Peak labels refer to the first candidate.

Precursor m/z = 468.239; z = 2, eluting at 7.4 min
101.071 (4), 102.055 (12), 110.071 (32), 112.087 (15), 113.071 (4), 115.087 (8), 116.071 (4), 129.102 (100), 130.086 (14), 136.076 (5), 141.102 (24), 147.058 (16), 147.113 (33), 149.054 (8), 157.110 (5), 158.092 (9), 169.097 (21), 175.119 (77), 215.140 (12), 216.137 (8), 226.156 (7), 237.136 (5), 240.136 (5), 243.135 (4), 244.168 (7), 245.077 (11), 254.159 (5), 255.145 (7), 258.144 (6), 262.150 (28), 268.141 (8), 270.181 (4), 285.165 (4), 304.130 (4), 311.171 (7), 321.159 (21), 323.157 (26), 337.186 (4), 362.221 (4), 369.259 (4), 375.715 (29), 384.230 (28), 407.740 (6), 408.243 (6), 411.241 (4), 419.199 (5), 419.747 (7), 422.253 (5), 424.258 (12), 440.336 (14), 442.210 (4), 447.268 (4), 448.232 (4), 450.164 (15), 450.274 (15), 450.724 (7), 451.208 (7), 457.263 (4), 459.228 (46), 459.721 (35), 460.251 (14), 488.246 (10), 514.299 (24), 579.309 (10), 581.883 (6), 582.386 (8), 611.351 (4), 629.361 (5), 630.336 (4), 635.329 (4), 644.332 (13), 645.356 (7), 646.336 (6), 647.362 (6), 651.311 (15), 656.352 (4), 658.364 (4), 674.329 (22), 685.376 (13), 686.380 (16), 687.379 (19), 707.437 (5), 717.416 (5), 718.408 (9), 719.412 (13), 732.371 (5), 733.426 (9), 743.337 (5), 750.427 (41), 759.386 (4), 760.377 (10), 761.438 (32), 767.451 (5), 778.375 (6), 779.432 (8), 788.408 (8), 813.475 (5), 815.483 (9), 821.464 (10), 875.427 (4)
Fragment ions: 175.12 is y1; 262.15 is y2; 488.25 is y4; 651.31 is y5; 285.17 is b2; 448.23 is b3; 674.33 is b5; 157.11 is y1-18; 158.09 is y1-17; 268.14 is b2-17; 743.34 is b6-18; 101.07 is a1; 459.23 is precursor-18(2+); 459.72 is precursor-17(2+); 102.06 is immonium E; 112.09 is immonium R-17; 136.08 is immonium Y
Putative peptide: QRYPESR (leaning, 80%)

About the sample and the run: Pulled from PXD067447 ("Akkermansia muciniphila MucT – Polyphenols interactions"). The biological source of the sample is Akkermansia muciniphila ATCC BAA-835. Conditions of this sample: strain: MucT (ATCC BAA-835); material: cells; medium: basal medium; treatment: vehicle control; time: 12 h. Cleavage enzyme: trypsin. Spectra were acquired by HCD fragmentation; the instrument was Orbitrap Exploris 480.